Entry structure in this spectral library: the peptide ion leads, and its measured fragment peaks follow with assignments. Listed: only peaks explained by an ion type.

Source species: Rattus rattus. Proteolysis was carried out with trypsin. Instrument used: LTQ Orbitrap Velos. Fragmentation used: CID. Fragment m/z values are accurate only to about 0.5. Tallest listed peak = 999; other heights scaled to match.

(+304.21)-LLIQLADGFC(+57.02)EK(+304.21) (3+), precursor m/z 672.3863
370.9 177 <y3(2+)>
418.4 175 <b1>
434.3 59 <y1-NH3>
443.5 360 <b5(2+)>
451.3 742 <y1>
452.3 111 <y1 isotope>
478.8 193 <b6(2+)>
530.4 162 <y6(2+)>
531.4 339 <b2>
580.4 698 <y2>
581.4 111 <y2 isotope>
622.3 110 <y8(2+)>
638.5 194 <b9(2+)>
644.5 354 <b3>
686.7 55 <y9(2+)>
718.4 94 <b10(2+)>
722.4 75 <y3-H2O>
740.5 999 <y3>
741.4 102 <y3 isotope>
772.6 568 <b4>
773.7 103 <b4 isotope>
885.7 206 <b5>
887.6 122 <y4>
944.6 215 <y5>
956.7 300 <b6>
957.7 65 <b6 isotope>
1059.5 277 <y6>
1060.7 59 <y6 isotope>
1071.7 209 <b7>
1072.7 52 <b7 isotope>
1128.8 273 <b8>
1129.7 119 <b8 isotope>
1275.7 266 <b9>
Probability correct: 99%

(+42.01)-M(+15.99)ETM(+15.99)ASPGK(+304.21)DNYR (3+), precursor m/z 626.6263
190.0 36 <b1>
420.3 39 <b3>
452.4 51 <y3>
528.9 44 <y6(2+)>
549.2 89 <b4-H2O or y4-H2O>
567.2 91 <b4 or y4>
577.5 999 <y7(2+)>
638.3 77 <b5>
639.3 22 <b5 isotope>
656.5 172 <y9(2+) or b9(2+)>
707.3 83 <b6-H2O>
708.3 23 <b6-H2O isotope>
725.3 227 <b6>
726.3 65 <b6 isotope>
730.1 143 <y10(2+)>
780.7 119 <y11(2+)>
845.2 390 <y12(2+)>
Probability correct: 99%

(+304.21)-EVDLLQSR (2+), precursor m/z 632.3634
373.3 72 <y3-NH3>
390.3 62 <y3>
434.3 570 <b1>
435.4 92 <b1 isotope>
503.3 214 <y4>
504.4 67 <y4 isotope>
505.4 123 <a2>
533.3 183 <b2>
648.4 999 <b3>
649.4 240 <b3 isotope>
731.5 413 <y6>
732.5 107 <y6 isotope>
761.5 263 <b4>
762.5 88 <b4 isotope>
830.5 673 <y7>
831.6 247 <y7 isotope>
874.6 188 <b5>
875.6 61 <b5 isotope>
1002.6 97 <b6>
Probability correct: 99%

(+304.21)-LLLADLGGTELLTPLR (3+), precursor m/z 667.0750
385.4 352 <y3>
386.3 68 <y3 isotope>
418.4 63 <b1>
486.3 908 <y4>
487.3 199 <y4 isotope>
531.5 96 <b2>
581.4 119 <y5-H2O>
599.4 112 <y5>
635.5 254 <b10-H2O(2+)>
644.6 78 <b3>
692.1 101 <b11-H2O(2+)>
694.6 86 <y6-H2O>
701.1 586 <b11(2+)>
712.6 97 <y6>
715.6 74 <b4>
748.7 80 <b12-H2O(2+)>
757.7 999 <b12(2+)>
799.1 62 <b13-H2O(2+)>
808.2 469 <b13(2+)>
830.7 131 <b5>
831.7 46 <b5 isotope>
943.8 59 <b6>
1000.7 42 <b7>
1287.8 68 <b10>
1400.8 46 <b11>
Probability correct: 99%